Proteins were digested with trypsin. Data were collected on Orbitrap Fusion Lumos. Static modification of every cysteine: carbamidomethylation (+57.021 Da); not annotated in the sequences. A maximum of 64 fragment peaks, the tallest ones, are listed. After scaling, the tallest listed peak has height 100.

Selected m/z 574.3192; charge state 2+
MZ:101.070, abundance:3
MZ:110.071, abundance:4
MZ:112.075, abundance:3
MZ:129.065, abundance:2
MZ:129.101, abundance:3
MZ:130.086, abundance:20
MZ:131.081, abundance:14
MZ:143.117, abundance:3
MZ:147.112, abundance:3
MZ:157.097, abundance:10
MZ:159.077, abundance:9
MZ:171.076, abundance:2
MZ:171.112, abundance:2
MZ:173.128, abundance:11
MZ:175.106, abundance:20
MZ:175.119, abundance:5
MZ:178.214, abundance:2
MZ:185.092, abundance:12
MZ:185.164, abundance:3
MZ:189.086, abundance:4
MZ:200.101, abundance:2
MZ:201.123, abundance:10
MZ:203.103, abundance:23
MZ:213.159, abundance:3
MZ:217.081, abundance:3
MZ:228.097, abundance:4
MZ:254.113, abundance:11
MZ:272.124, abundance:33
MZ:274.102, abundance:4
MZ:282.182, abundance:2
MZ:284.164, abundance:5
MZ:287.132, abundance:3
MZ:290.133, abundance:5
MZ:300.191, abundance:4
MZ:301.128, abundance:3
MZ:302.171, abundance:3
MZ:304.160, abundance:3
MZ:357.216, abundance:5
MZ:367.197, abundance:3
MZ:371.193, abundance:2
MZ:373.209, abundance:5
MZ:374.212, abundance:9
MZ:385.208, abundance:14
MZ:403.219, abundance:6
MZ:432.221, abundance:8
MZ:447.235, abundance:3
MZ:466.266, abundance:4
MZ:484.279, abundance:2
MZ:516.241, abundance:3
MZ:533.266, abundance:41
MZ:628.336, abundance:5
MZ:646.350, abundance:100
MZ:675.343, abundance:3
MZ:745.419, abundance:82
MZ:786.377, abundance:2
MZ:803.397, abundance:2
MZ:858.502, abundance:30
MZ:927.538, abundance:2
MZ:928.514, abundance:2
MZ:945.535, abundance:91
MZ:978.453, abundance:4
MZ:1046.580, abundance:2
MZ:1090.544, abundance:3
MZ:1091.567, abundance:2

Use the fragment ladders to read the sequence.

From precursor m/z 574.3192 and charge 2+, the neutral mass comes to 1146.624 Da.

y ladder (C-terminus first), start = water + proton (19.018):
y1 175.119: +156.101 = R
y2 304.160: +129.041 = E
y3 432.221: +128.061 = Q
y4 533.266: +101.045 = T
y5 646.350: +113.084 = L/I
y6 745.419: +99.069 = V
y7 858.502: +113.083 = L/I
y8 945.535: +87.033 = S
y9 1046.580: +101.045 = T
Difference between MH+ and the last y ion: 101.05 = T

b ions: N-terminus first, starting mass one proton (1.007):
b2 203.103: +202.096 = a gap that fits A + M, or T + T (order open)
b3 290.133: +87.030 = S
b4 403.219: +113.086 = L/I

The peptide in the match is TTSLVLTQER, at 1146.624 Da by calculation. The steps do not tell L from I, so the letters chosen there are not shown by the ladders.

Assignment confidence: 99%
Assignments: 175.119 is y1 +R | 304.160 is y2 +E | 432.221 is y3 +Q | 533.266 is y4 +T | 646.350 is y5 +L | 745.419 is y6 +V | 373.209 is y6++ | 858.502 is y7 +L | 945.535 is y8 +S | 1046.580 is y9 +T | 203.103 is b2 +TT | 290.133 is b3 +S | 403.219 is b4 +L | 287.132 is y2-NH3 | 516.241 is y4-NH3 | 628.336 is y5-H2O | 928.514 is y8-NH3 | 185.092 is b2-H2O | 272.124 is b3-H2O | 385.208 is b4-H2O | 484.279 is b5-H2O | 175.106 is a2 | 171.076 is internal TS-H2O | 173.128 is internal SL-CO | 185.164 is internal LV-CO | 189.086 is internal TS | 201.123 is internal SL | 213.159 is internal LV | 282.182 is internal SLV-H2O | 300.191 is internal SLV | 302.171 is internal TSL | 101.070 is Q immonium